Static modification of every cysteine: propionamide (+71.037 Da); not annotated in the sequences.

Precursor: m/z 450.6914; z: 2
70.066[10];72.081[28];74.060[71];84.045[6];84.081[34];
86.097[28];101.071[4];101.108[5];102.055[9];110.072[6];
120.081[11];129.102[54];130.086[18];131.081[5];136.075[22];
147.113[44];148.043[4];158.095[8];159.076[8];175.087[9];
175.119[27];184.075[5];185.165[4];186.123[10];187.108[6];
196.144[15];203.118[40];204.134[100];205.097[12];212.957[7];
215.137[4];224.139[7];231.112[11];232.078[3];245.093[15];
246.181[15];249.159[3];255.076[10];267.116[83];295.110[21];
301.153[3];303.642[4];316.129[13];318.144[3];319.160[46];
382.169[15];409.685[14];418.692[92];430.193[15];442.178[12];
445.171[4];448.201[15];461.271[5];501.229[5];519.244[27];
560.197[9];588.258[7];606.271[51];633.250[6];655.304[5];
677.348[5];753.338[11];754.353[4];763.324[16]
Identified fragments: 147.113: y1, 606.271: y5, 303.642: y5++, 753.338: y6, 295.110: b2, 129.102: y1-H2O, 130.086: y1-NH3, 588.258: y5-H2O, 231.112: b2-CH4SO, 267.116: a2, 418.692: precursor-CH4SO++, 442.178: precursor-NH3++, 84.045: imm(E-H2O), 84.081: imm(K-NH3), 101.108: imm(K), 102.055: imm(E), 120.081: imm(F)
Hits: {"M[Oxidation]FESENK": "highly likely"}
Error: -1.4 ppm; Intensity explained: 40%; Precursor neutral mass: 899.368 Da; Residues the ladder does not order: E3-N6

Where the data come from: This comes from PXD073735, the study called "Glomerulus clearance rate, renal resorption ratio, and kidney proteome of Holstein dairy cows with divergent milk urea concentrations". Organism: Bos taurus. Conditions of this sample: strain: German Holstein; material: kidney cortex and medulla; medium: total mixed ration, 15% crude protein. Digestion: trypsin. Source instrument: Q Exactive HF.